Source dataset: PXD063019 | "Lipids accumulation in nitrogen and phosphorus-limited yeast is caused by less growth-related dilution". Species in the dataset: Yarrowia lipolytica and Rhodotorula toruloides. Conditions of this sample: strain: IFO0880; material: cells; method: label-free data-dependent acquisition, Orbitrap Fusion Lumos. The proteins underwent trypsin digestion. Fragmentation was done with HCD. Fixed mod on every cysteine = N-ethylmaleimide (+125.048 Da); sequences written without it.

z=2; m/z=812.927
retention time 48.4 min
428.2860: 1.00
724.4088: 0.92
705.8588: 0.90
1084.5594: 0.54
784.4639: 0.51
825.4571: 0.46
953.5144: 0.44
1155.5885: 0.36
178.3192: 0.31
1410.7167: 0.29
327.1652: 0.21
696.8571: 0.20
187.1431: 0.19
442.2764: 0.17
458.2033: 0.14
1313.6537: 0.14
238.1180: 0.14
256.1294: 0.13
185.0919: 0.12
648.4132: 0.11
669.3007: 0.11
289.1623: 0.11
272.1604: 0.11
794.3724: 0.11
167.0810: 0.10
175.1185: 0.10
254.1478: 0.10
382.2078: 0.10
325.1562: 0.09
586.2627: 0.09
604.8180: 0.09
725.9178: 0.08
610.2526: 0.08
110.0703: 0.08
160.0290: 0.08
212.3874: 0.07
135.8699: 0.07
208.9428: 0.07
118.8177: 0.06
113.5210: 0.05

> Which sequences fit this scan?
TLPSAAMQTPANPAVR
Match confidence: confident

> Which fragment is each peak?
y1 at 175.12, y4 at 442.28, y7 at 724.41, y8 at 825.46, y9 at 953.51, y10 at 1084.56, y11 at 1155.59, y13 at 1313.65, y14 at 1410.72, y14 2+ at 705.86, y12-H2O 2+ at 604.82, y14-H2O 2+ at 696.86, a2 at 187.14, internal-PS-H2O at 167.08, internal-PS at 185.09, internal-PSA-H2O at 238.12, internal-PSA at 256.13, internal-QTP at 327.17, internal-NPAV at 382.21, internal-MQTP at 458.20, internal-PSAAMQ at 586.26

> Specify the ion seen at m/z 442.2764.
mz=442.2764; ion=y4; description=the last 4 residues (PAVR), charge 1+

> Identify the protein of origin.
BY PROTMAP: gi|647397490|emb|CDR40527.1| RHTO0S05e04566g1_1 [Rhodosporidium toruloides] (FGENESH: predicted gene_6.354, A0A0K3CK21, Rhodotorula toruloides), residues 764 to 779.

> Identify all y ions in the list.
y1, y4, y7, y8, y9, y10, y11, y13 and y14.

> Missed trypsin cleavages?
Missed cleavages: none.